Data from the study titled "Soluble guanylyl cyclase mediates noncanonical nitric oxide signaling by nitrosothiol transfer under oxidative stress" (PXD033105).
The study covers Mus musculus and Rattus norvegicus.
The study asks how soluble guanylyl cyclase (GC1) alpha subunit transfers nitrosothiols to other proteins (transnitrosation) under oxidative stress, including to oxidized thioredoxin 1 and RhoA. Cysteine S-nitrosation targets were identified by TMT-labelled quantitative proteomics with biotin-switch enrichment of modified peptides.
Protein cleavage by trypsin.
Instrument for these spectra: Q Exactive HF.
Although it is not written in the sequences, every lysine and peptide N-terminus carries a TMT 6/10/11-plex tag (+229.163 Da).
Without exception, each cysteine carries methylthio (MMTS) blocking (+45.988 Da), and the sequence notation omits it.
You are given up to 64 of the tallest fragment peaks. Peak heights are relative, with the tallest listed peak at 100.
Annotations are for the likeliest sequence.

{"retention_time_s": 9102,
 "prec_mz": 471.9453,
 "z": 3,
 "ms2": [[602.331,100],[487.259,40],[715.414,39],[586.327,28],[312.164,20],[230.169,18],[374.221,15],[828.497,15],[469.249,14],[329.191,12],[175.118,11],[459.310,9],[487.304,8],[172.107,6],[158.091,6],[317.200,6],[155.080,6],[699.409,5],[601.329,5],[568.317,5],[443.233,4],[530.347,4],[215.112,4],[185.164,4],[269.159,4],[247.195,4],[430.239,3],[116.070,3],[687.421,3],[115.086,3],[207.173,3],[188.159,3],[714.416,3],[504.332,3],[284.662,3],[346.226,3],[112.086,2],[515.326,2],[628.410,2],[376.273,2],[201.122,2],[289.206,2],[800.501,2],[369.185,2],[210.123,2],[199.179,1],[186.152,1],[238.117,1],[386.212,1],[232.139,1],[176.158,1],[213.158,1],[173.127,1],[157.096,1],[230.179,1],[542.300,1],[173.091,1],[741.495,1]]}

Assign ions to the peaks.
175.118 = y1; 232.139 = y2; 329.191 = y3; 430.239 = y4; 487.259 = y5; 586.327 = y6; 699.409 = y7; 317.200 = b1; 374.221 = b2; 487.304 = b3; 602.331 = b4; 715.414 = b5; 828.497 = b6; 158.091 = y1-NH3; 215.112 = y2-NH3; 312.164 = y3-NH3; 469.249 = y5-H2O; 568.317 = y6-H2O; 284.662 = y6-H2O++; 289.206 = a1; 346.226 = a2; 459.310 = a3; 687.421 = a5; 800.501 = a6; 155.080 = int. PG; 157.096 = int. VG; 185.164 = int. LV-CO; 213.158 = int. LV; 112.086 = imm R-NH3; 230.169 = tag ion

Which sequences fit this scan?
SGIDILVGTPGR [99%]